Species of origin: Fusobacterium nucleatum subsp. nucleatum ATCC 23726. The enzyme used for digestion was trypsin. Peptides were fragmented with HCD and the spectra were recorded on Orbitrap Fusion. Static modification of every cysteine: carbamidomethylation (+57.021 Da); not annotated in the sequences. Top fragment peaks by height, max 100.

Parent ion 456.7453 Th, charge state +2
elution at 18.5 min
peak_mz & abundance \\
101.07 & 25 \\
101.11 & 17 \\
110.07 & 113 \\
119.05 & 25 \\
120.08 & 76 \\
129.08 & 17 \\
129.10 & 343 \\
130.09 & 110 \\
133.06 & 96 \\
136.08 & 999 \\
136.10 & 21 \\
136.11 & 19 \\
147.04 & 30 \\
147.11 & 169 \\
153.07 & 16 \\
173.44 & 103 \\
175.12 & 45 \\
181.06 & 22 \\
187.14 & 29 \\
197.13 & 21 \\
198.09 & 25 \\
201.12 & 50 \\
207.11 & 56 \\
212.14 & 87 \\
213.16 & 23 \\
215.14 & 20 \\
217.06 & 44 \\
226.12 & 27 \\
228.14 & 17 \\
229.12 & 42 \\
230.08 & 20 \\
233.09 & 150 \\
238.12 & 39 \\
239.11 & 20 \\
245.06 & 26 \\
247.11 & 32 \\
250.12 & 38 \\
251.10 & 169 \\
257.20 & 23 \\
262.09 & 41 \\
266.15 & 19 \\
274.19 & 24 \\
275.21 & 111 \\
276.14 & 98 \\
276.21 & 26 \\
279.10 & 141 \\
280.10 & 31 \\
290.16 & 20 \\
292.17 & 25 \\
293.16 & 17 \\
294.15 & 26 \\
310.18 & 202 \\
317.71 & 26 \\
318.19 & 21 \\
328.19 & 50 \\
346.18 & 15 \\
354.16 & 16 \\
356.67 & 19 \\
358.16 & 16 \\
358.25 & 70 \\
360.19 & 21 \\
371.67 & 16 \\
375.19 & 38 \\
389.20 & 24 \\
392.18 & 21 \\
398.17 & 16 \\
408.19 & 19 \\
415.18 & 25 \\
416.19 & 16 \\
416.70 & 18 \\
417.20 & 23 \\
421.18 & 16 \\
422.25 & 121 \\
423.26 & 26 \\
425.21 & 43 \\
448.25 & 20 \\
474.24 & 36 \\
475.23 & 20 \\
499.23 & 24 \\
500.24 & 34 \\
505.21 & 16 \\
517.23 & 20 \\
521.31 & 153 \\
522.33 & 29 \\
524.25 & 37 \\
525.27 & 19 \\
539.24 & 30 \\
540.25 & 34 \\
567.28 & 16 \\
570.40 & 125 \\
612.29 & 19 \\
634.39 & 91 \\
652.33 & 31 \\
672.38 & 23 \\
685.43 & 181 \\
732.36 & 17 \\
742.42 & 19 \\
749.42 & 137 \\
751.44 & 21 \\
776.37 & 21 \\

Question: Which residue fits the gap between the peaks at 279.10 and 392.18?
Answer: The gap is 113.08, which matches leucine or isoleucine (L/I), residue mass 113.08.

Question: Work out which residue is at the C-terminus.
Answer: The residue is lysine (K).

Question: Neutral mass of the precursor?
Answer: M = (m/z − 1.00728) × 2 = 911.476 Da.

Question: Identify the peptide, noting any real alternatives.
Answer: YDIVM(ox)KK (99%)

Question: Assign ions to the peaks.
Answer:
ion	m/z
immonium K	101.11
y1-H2O	129.10
y1-NH3	130.09
immonium Y	136.08
y1	147.11
a2	251.10
y2-H2O	257.20
y2	275.21
b2	279.10
y5²⁺	317.71
DIV internal	328.19
y3-CH4SO	358.25
IVM(ox) internal	360.19
b3	392.18
y3	422.25
y4	521.31
y5-CH4SO	570.40
y5	634.39
y6-CH4SO	685.43
y6	749.42

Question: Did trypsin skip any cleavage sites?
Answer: Yes: after K6 (1 in all).

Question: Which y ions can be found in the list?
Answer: y1, y2, y3, y4, y5 and y6.

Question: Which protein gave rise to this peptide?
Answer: Trigger factor (tig, Q8R5Z2), residues 413 to 419.

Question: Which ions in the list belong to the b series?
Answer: b2 and b3.